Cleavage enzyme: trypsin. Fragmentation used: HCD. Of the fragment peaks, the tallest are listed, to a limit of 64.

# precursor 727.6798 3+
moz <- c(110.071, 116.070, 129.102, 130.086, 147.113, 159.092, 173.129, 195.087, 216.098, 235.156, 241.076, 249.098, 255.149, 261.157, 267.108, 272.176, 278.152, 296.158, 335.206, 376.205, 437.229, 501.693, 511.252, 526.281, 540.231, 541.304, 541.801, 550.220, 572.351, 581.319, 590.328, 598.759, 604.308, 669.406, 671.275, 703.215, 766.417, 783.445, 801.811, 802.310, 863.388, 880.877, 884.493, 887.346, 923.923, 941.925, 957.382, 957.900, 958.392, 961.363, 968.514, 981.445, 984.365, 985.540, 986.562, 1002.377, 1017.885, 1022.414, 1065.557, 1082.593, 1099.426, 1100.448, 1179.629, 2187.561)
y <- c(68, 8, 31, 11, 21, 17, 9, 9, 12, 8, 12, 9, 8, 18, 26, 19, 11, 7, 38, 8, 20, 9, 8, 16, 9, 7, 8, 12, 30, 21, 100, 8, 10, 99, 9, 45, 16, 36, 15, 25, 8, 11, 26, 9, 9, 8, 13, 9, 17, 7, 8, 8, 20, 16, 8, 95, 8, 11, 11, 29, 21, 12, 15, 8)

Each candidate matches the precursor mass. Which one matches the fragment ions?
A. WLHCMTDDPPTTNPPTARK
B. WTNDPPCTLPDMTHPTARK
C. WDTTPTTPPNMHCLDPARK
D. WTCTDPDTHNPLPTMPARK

A fits best. A count of matched b and y ions gives 18 for A, 2 for B, 1 for C and 1 for D.

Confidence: 0.99
Assigned peaks: y1 (147.11), y5 (572.35), y6 (669.41), y6++ (335.21), y7 (783.45), y8 (884.49), y9 (985.54), y10 (1082.59), y10++ (541.80), y11++ (590.33), b3 (437.23), b4 (540.23), b5 (671.28), b7 (887.35), b8 (1002.38), b8++ (501.69), b9 (1099.43), b9++ (550.22), y1-H2O (129.10), y1-NH3 (130.09), y7-NH3 (766.42), y9-NH3 (968.51), y10-NH3 (1065.56), y11-H2O++ (581.32), b8-H2O (984.37), a2 (272.18), internal TN (216.10), internal HC (241.08), internal PPT-H2O (278.15), internal PPT (296.16), internal PPTTN (511.25), imm. H (110.07), imm. W (159.09)